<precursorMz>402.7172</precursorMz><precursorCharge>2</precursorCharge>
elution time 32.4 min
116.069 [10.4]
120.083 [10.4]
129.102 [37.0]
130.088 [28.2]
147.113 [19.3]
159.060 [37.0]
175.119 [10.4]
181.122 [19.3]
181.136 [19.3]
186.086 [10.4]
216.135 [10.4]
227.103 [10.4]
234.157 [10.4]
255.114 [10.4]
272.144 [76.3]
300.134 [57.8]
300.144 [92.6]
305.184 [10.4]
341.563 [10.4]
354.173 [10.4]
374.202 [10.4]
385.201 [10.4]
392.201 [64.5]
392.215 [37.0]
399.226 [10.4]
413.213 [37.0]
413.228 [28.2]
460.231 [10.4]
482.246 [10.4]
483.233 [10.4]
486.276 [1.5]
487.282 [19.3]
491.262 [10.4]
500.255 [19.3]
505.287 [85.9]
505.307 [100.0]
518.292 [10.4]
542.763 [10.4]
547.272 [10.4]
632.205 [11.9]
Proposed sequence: (+26)-C(cam)LISASK
Posterior probability: 85%
Could also be: another sequence or form (15%)
Mods: an acetaldehyde adduct on the N-terminus and carbamidomethylation on C1
Error: -1.6 ppm
Matched intensity: 50%
Backbone bonds with an ion: 4 of 6
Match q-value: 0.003
Order not fixed by the main ion series: C1-L2, A5-S6
Assignments:
505.307: y5
272.144: a2
300.134: b2
129.102: y1-H2O
159.060: a1
392.215: y4
130.088: y1-NH3
413.228: b3
147.113: y1
487.282: y5-H2O
500.255: b4
216.135: y2-H2O
305.184: y3
374.202: y4-H2O
482.246: b4-H2O

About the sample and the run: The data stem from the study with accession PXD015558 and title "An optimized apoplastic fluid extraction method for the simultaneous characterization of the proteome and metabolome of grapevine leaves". Derived from Vitis vinifera. The sample: material: leaf apoplastic fluid; extract: apoplastic proteins, methanol/ammonium acetate precipitated, in-gel trypsin digest. Digestion was done with trypsin. The experiment used TripleTOF 6600 as its mass spectrometer.